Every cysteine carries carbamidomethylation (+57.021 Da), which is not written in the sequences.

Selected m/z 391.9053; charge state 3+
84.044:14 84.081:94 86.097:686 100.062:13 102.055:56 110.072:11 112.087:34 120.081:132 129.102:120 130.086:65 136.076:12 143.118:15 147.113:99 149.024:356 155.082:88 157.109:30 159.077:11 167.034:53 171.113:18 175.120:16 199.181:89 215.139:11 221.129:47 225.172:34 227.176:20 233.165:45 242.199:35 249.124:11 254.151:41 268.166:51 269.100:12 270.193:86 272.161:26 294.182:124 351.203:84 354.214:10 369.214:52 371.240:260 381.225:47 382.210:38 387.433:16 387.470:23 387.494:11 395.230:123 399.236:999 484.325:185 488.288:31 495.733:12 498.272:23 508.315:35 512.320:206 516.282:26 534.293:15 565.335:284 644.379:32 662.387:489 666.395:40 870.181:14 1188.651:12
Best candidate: RIEIPGLTFK [50%]; alternatively RIELPGLTFK [50%]
Precursor neutral mass: 1172.694 Da
Ion assignments (best match):
84.044 14 imm. E-H2O
84.081 94 imm. K-NH3
86.097 686 imm. L/I
100.062 13 unassigned
102.055 56 imm. E
110.072 11 unassigned
112.087 34 imm. R-NH3
120.081 132 imm. F
129.102 120 y_1-H2O
130.086 65 y_1-NH3
136.076 12 unassigned
143.118 15 GL-CO internal
147.113 99 y_1
149.024 356 unassigned
155.082 88 PG internal
157.109 30 unassigned
159.077 11 unassigned
167.034 53 unassigned
171.113 18 GL internal
175.120 16 unassigned
199.181 89 unassigned
215.139 11 LT internal
221.129 47 TF-CO internal
225.172 34 unassigned
227.176 20 unassigned
233.165 45 unassigned
242.199 35 a_2
249.124 11 TF internal
254.151 41 GLT-H2O internal
268.166 51 IPG internal
269.100 12 unassigned
270.193 86 b_2
272.161 26 GLT internal
294.182 124 y_2
351.203 84 unassigned
354.214 10 unassigned
369.214 52 PGLT internal
371.240 260 a_3
381.225 47 b_3-H2O
382.210 38 b_3-NH3
387.433 16 unassigned
387.470 23 unassigned
387.494 11 unassigned
395.230 123 y_3
399.236 999 b_3
484.325 185 a_4
488.288 31 unassigned
495.733 12 unassigned
498.272 23 unassigned
508.315 35 y_4
512.320 206 b_4
516.282 26 PGLTF internal
534.293 15 unassigned
565.335 284 y_5
644.379 32 y_6-H2O
662.387 489 y_6
666.395 40 b_6
870.181 14 unassigned
1188.651 12 unassigned

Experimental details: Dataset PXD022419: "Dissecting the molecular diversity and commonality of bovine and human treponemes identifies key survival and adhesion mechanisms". Experimental condition: organism: Treponema phagedenis; material: cell pellet. Digested with trypsin. The data come from Q Exactive.